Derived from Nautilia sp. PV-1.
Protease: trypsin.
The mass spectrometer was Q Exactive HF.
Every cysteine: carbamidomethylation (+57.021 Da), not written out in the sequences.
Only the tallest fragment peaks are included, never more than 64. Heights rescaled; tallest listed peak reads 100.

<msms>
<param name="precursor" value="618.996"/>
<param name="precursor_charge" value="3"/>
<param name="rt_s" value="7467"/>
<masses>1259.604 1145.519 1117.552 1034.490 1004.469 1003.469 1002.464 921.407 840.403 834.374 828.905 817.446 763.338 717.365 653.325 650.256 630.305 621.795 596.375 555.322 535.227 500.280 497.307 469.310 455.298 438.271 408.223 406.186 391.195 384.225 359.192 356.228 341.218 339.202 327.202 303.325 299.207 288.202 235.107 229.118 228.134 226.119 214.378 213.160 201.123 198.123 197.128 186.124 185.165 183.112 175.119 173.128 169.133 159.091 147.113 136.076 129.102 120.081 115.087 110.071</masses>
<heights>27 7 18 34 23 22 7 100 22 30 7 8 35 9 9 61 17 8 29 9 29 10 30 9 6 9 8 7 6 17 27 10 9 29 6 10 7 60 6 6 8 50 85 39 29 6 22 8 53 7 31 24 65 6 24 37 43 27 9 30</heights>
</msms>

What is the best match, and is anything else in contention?
IVAGVGVPQISAIDECAR
Confidence: very high, 99%

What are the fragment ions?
{"175.119": "y1+", "406.186": "y3+", "535.227": "y4+", "650.256": "y5+", "763.338": "y6+", "834.374": "y7+", "921.407": "y8+", "1034.490": "y9+", "1259.604": "y11+", "630.305": "y11++", "213.160": "b2+", "341.218": "b4+", "497.307": "b6+", "596.375": "b7+", "1145.519": "y10-NH3+", "621.795": "y11-NH3++", "185.165": "a2+", "469.310": "a6+", "228.134": "internal VAG", "327.202": "internal VAGV", "339.202": "internal PQI", "438.271": "internal VPQI"}